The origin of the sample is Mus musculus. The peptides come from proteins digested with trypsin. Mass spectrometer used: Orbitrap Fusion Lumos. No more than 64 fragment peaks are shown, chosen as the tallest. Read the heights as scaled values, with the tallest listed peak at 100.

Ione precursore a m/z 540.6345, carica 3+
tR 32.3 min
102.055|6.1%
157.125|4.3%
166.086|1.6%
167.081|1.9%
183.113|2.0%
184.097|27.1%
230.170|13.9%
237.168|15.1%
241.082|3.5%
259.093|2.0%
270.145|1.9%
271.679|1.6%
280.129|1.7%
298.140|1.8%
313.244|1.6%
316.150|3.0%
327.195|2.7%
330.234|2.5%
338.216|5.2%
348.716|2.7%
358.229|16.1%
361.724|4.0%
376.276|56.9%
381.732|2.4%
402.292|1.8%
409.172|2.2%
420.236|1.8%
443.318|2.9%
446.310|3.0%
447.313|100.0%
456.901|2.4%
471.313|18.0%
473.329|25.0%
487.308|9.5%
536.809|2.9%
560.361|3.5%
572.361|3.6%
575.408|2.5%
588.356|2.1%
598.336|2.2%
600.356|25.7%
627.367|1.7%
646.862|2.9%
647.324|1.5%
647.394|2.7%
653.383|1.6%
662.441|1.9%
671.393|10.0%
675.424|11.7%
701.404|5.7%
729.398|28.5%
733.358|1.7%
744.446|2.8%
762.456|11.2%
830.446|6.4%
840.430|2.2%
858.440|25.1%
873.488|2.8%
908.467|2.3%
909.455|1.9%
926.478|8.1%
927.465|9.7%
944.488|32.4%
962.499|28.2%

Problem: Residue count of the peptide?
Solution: 9 residues long.

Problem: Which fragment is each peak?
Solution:
- y2, 447.31
- y1, 376.28
- b4, 729.40
- b3, 600.36
- b5, 858.44
- b2, 471.31
- b1, 358.23
- tag ion, 230.17
- y3, 675.42
- y4, 762.46
- b6-H2O, 927.47
- a5, 830.45
- immonium E, 102.06
- a4, 701.40
- y3(2+), 338.22
- a3, 572.36
- int EE-H2O, 241.08
- int SK[Succinyl], 316.15
- a2, 443.32
- y4-H2O, 744.45
- y5-H2O, 873.49
- a1, 330.23
- y4(2+), 381.73
- b5-H2O, 840.43
- int EE, 259.09
- int SK[Succinyl]-H2O, 298.14

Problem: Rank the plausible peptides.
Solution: [TMT6plex]-QLEEESK[Succinyl]AK[TMT6plex] (confidence 90%)